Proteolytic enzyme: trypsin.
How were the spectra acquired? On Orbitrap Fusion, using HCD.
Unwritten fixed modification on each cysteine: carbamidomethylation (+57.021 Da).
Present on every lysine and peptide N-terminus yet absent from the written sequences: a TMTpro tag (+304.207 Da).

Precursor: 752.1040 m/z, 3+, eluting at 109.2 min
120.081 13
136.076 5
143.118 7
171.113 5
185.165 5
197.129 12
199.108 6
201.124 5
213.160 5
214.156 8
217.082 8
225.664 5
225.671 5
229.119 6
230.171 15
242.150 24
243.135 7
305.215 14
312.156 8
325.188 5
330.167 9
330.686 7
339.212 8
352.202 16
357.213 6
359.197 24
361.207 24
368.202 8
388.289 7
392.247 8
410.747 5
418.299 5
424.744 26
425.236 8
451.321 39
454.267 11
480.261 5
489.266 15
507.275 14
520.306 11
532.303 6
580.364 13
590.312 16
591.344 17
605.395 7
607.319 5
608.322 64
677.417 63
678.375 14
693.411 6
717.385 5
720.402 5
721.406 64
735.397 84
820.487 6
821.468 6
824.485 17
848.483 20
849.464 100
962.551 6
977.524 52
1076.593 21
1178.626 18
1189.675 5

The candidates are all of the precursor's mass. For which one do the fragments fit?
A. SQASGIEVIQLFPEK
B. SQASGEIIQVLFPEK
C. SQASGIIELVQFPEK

Which one? A, SQASGIEVIQLFPEK. Matching the b and y ions to the spectrum gives 14 for A, 11 for B and 11 for C.

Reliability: almost certain
Explained peaks:
ion	m/z
b5	735.397
y3	677.417
b7	977.524
y1	451.321
b8	1076.593
b6	848.483
y4	824.485
b3	591.344
b4	678.375
whole tag	305.215
y2	580.364
imm. F	120.081
b2	520.306
b1	392.247
y3++	339.212
a6	820.487
b5-H2O	717.385
b9	1189.675